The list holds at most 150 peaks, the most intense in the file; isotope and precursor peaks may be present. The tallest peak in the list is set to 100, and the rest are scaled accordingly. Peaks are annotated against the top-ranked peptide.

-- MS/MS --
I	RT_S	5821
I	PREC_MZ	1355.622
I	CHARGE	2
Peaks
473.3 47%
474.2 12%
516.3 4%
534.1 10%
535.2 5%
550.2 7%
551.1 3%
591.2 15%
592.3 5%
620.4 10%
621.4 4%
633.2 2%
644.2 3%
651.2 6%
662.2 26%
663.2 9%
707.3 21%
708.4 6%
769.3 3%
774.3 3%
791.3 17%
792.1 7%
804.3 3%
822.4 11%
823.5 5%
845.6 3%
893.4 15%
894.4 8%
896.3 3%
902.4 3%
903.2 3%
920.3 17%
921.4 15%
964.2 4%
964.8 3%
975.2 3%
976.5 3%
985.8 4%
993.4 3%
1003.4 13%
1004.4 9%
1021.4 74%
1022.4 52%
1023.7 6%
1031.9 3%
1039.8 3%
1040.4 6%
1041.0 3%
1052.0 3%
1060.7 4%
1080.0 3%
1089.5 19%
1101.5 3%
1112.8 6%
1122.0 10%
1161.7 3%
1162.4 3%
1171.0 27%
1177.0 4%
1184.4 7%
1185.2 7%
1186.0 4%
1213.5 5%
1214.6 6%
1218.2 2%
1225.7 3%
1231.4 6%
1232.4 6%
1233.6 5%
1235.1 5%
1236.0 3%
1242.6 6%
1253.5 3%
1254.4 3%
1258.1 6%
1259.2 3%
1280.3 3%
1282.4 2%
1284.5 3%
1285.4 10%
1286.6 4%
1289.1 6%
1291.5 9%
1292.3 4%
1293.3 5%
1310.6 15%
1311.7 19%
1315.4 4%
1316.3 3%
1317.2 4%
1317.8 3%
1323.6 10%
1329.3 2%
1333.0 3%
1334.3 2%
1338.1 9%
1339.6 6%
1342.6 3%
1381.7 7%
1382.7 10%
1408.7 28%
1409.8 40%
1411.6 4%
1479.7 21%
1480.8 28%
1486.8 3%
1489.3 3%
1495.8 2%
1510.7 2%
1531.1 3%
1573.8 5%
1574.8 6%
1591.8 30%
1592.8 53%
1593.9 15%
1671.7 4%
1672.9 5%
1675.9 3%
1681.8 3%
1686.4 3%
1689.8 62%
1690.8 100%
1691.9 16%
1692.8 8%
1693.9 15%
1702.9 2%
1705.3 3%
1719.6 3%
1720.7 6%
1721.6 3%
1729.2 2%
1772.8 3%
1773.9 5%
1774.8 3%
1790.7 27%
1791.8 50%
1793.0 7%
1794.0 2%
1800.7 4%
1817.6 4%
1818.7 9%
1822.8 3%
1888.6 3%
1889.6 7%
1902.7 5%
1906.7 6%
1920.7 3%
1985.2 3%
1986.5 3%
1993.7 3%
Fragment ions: 473.3 -> y2+, 474.2 -> y2+ 13C, 516.3 -> b4-H2O+, 534.1 -> b4+, 535.2 -> b4+ 13C, 591.2 -> b5+, 592.3 -> b5+ 13C, 620.4 -> y3+, 621.4 -> y3+ 13C, 644.2 -> b6-H2O+, 662.2 -> b6+, 663.2 -> b6+ 13C, 707.3 -> y4+, 708.4 -> y4+ 13C, 774.3 -> b7-NH3+, 791.3 -> b7+, 822.4 -> y5+, 823.5 -> y5+ 13C, 893.4 -> y6+, 894.4 -> y6+ 13C, 902.4 -> b8-H2O+, 920.3 -> b8+, 993.4 -> a9+, 1003.4 -> b9-H2O+, 1021.4 -> b9+ or y8+, 1101.5 -> b10-NH3+, 1171.0 -> y20++, 1213.5 -> b11-H2O+, 1214.6 -> b11-NH3+, 1253.5 -> y10-H3PO4+, 1284.5 -> b12-H2O+, 1291.5 -> y22++, 1310.6 -> y11-H3PO4+, 1342.6 -> b13-NH3+, 1381.7 -> y12-H3PO4+, 1408.7 -> y11+, 1479.7 -> y12+, 1591.8 -> y14-H3PO4+, 1592.8 -> y13+, 1593.9 -> y13+ 13C, 1689.8 -> y14+, 1719.6 -> b17-H3PO4+, 1772.8 -> y15-H2O+, 1790.7 -> y15+ or b18-H3PO4+, 1800.7 -> b17-NH3+, 1817.6 -> b17+
Sequences that fit: {"(ac)-SLQYGAEETPLAGS(ph)YGAADSFPK(tmt)": "probable, 95%"}
Elemental formula: C115[13C]4H178N26[15N]O43P; Calculated mass: 2709.2414 Da; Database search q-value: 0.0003; Protein match: Ras-related GTP-binding protein C (RRAGC, Q9HB90); Taxon: Homo sapiens; Measured neutral mass: 2709.229 Da; Residues the ladder does not order: L2-Q3, G13-A17, P22-K23

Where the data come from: This sample is of Homo sapiens origin. Conditions of this sample: strain: HEK293T; material: cells; extract: phosphopeptide enrichment (Fe-NTA); fraction: 4. The peptides come from proteins digested with trypsin. Instrument and fragmentation method: Orbitrap Fusion Lumos, CID. Fragment m/z values are accurate only to about 0.5.